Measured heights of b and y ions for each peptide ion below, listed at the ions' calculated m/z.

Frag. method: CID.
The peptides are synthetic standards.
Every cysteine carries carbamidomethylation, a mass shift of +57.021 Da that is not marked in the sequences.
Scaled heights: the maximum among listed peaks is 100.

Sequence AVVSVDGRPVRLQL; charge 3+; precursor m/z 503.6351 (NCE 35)
171.113	9	b2
270.181	4	b3
357.213	2	b4
363.237	1	y6++
392.719	3	b8++
441.288	2	y7++
456.282	1	b5
469.798	6	y8++
527.312	9	y9++
571.309	1	b6
576.846	7	y10++
620.362	36	y11++
669.896	100	y12++
689.402	3	b13++
725.467	4	y6

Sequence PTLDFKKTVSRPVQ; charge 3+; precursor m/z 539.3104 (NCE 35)
199.108	8	b2
293.669	4	y5++
312.192	2	b3
343.198	4	y3
393.727	2	y7++
415.742	39	b7++
427.219	22	b4
457.775	23	y8++
466.266	14	b8++
499.299	6	y4
515.800	39	b9++
521.822	22	y9++
559.316	6	b10++
574.287	5	b5
586.331	28	y5
595.356	54	y10++
637.367	10	b11++
652.870	38	y11++
685.399	20	y6
702.382	13	b6
709.412	100	y12++
735.427	96	b13++
759.936	65	y13++
786.447	28	y7
830.477	5	b7
914.542	5	y8
931.525	5	b8

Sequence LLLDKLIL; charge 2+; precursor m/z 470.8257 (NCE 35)
227.175	39	b2
245.186	4	y2
340.259	7	b3
358.270	4	y3
405.278	12	b7++
414.284	2	y7++
455.286	3	b4
486.365	2	y4
583.381	4	b5
601.392	13	y5
696.465	11	b6
714.476	100	y6
809.549	42	b7
827.560	3	y7

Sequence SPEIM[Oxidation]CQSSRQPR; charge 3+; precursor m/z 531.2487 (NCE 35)
185.092	9	b2
314.135	14	b3
322.185	3	y5++
365.701	9	y6++
400.230	3	y3
427.219	9	b4
429.731	8	y7++
509.746	77	y8++
574.254	5	b5
583.264	43	y9++
639.806	76	y10++
704.327	100	y11++
752.853	8	y12++

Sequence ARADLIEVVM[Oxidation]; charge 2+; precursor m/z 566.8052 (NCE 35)
166.053	17	y1
265.122	52	y2
364.190	22	y3
385.214	1	b7++
414.210	1	b4
434.748	31	b8++
484.282	38	b9++
493.233	38	y4
527.294	6	b5
606.317	5	y5
640.378	51	b6
719.401	1	y6
769.420	36	b7
868.489	87	b8
905.465	2	y8
967.557	100	b9

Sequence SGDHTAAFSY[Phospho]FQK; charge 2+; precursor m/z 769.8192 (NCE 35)
275.171	2	y2
285.119	1	b6++
397.147	12	b4
422.240	7	y3
450.189	1	y6++
498.194	20	b5
559.203	3	b10++
569.231	23	b6
632.737	4	b11++
640.269	76	b7
665.269	17	y4
696.766	6	b12++
697.792	17	y11++
726.303	9	y12++
752.302	100	y5
787.337	20	b8
874.369	9	b9
899.370	56	y6
970.407	64	y7
1041.444	60	y8
1117.399	13	b10
1142.492	41	y9
1264.467	10	b11
1279.551	2	y10
1392.526	21	b12
1394.578	1	y11

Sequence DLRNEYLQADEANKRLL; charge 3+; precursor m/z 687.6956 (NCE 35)
201.147	8	y3++
229.118	12	b2
245.186	8	y2
314.656	4	b5++
357.735	17	y6++
385.219	8	b3
396.188	8	b6++
401.287	12	y3
422.256	33	y7++
452.730	21	b7++
479.769	12	y8++
499.262	12	b4
515.288	25	y9++
516.759	25	b8++
529.382	29	y4
552.278	21	b9++
579.317	21	y10++
609.791	17	b10++
628.305	29	b5
635.859	25	y11++
643.425	100	y5
674.312	71	b11++
709.831	4	b12++
714.462	33	y6
717.391	17	y12++
781.912	8	y13++
791.368	50	b6
830.900	25	b14++
838.934	17	y14++
843.505	29	y7
904.452	50	b7
908.950	12	b15++
916.984	12	y15++
958.532	37	y8
965.492	8	b16++
1029.569	33	y9
1032.511	25	b8
1103.548	12	b9
1157.627	8	y10
1218.575	17	b10

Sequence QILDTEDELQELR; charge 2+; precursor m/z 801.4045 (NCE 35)
242.150	7	b2
288.203	28	y2
355.234	11	b3
417.246	53	y3
470.261	8	b4
545.304	81	y4
566.778	3	y9++
571.309	6	b5
624.291	3	y10++
658.388	54	y5
680.833	28	y11++
700.351	10	b6
737.375	4	y12++
787.431	49	y6
815.378	7	b7
902.458	97	y7
944.421	11	b8
1031.500	69	y8
1057.505	15	b9
1132.548	100	y9
1185.563	14	b10
1247.575	78	y10
1314.606	8	b11
1360.659	94	y11
1427.690	11	b12

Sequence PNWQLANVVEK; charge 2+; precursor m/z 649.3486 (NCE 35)
212.103	29	b2
276.155	13	y2
375.224	24	y3
398.182	31	b3
474.292	15	y4
526.241	34	b4
543.801	7	y9++
588.335	42	y5
600.822	5	y10++
639.325	29	b5
659.372	80	y6
710.362	16	b6
772.456	100	y7
824.405	7	b7
900.515	66	y8
923.473	16	b8
1022.542	11	b9
1086.594	95	y9
1151.584	12	b10
1200.637	12	y10

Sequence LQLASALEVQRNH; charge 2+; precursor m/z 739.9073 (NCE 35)
242.150	17	b2
270.120	4	y2
355.234	16	b3
426.221	27	y3
483.759	3	y8++
513.303	6	b5
554.279	44	y4
562.794	19	y10++
584.340	12	b6
605.351	100	b11++
619.336	49	y11++
653.348	52	y5
662.373	10	b12++
683.365	23	y12++
697.424	16	b7
782.390	64	y6
826.467	15	b8
895.474	59	y7
925.535	15	b9
966.512	38	y8
1053.544	69	y9
1124.581	32	y10
1209.695	21	b11
1237.665	31	y11
1323.738	42	b12

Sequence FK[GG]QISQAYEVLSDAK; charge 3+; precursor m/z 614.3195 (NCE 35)
218.150	10	y2
316.684	4	y6++
333.177	38	y3
359.698	5	b5++
381.206	5	y7++
390.214	14	b2
420.209	100	y4
423.727	12	b6++
459.246	53	b7++
462.737	35	y8++
498.256	12	y9++
518.272	13	b3
533.293	71	y5
540.777	59	b8++
562.285	16	y10++
605.299	42	b9++
605.801	53	y11++
631.356	20	b4
632.361	66	y6
654.833	47	b10++
662.343	5	y12++
711.375	80	b11++
718.388	17	b5
726.372	11	y13++
754.891	34	b12++
761.404	72	y7
812.404	18	b13++
846.447	17	b6
847.923	22	b14++
917.484	26	b7
924.467	42	y8
995.504	14	y9
1080.547	7	b8
1123.563	3	y10
1209.590	3	b9
1210.595	2	y11
1308.658	2	b10

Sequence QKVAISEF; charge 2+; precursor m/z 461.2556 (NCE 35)
166.086	60	y1
295.129	5	y2
314.195	40	b6++
356.229	10	b3
378.716	100	b7++
382.161	60	y3
397.226	10	y7++
427.266	10	b4
495.245	10	y4
540.350	20	b5
566.282	10	y5
627.382	10	b6
665.350	15	y6
756.425	65	b7
793.445	15	y7

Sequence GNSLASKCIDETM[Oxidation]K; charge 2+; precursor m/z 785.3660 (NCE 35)
259.104	1	b3
294.148	8	y2
329.680	10	b7++
395.196	31	y3
443.225	4	b5
456.694	1	y7++
520.741	2	y8++
524.238	49	y4
564.257	3	y9++
588.272	1	b11++
599.776	4	y10++
639.265	80	y5
656.318	3	y11++
658.352	40	b7
699.834	4	y12++
712.313	3	b13++
752.349	47	y6
756.855	25	y13++
818.383	12	b8
912.380	100	y7
931.467	42	b9
1046.494	63	b10
1175.536	33	b11
1276.584	12	b12
1423.619	11	b13

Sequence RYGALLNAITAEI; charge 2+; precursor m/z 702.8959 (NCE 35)
261.145	6	y2
332.182	4	y3
430.243	2	b8++
433.229	16	y4
448.230	2	b4
486.785	4	b9++
537.309	8	b10++
546.313	5	y5
561.314	5	b5
572.827	18	b11++
617.350	4	y6
637.349	100	b12++
674.398	25	b6
731.393	4	y7
788.441	8	b7
844.477	3	y8
859.478	10	b8
957.562	2	y9
972.562	60	b9
1073.610	20	b10
1144.647	32	b11
1273.690	3	b12